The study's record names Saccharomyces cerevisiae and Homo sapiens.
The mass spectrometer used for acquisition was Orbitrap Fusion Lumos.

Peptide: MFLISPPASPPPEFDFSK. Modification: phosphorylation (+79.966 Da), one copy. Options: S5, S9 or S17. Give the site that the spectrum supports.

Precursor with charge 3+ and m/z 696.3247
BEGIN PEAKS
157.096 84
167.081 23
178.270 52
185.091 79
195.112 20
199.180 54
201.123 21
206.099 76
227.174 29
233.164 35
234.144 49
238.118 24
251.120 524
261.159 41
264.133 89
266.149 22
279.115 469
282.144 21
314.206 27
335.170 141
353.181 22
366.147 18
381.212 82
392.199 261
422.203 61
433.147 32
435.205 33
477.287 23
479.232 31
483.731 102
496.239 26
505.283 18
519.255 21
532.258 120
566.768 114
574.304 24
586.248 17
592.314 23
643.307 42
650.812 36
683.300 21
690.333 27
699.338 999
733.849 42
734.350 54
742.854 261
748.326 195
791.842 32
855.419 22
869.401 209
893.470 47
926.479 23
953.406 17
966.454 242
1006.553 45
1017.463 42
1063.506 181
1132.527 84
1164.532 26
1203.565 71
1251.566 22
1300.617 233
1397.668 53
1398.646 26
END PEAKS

The observation of b5 at 592.314 and y13^2 at 748.326 is consistent with S9 and inconsistent with S5. Localization to S9 is in line with y7 at 869.401, y8 at 966.454 and y9 at 1063.506; localization to S17 is not. The modification resides on S9; written in full, MFLISPPAS[+79.9663]PPPEFDFSK.

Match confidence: firm, 99%
Peak assignments: 157.096 (internal-SP-CO), 167.081 (internal-SP-H2O), 185.091 (internal-SP), 195.112 (internal-PP), 199.180 (internal-LI-CO), 201.123 (internal-IS), 227.174 (internal-LI), 233.164 (internal-FL-CO), 234.144 (y2), 251.120 (a2), 261.159 (internal-FL), 264.133 (internal-SPP-H2O), 266.149 (internal-PPA), 279.115 (b2), 282.144 (internal-SPP), 314.206 (internal-LIS), 353.181 (internal-SPPA), 381.212 (y3), 392.199 (b3), 433.147 (internal-PPAS[+79.9663]), 435.205 (y7^2), 477.287 (a4), 483.731 (y8^2), 496.239 (y4), 505.283 (b4), 532.258 (y9^2), 566.768 (y10-H3PO4^2), 574.304 (b5-H2O), 586.248 (internal-PPEFD), 592.314 (b5), 643.307 (y5), 650.812 (y12-H3PO4^2), 683.300 (internal-PPPEFD), 699.338 (y13-H3PO4^2), 742.854 (y14-H3PO4^2), 748.326 (y13^2), 791.842 (y14^2), 869.401 (y7), 926.479 (b9-H3PO4), 966.454 (y8), 1063.506 (y9), 1132.527 (y10-H3PO4), 1203.565 (y11-H3PO4), 1300.617 (y12-H3PO4), 1397.668 (y13-H3PO4)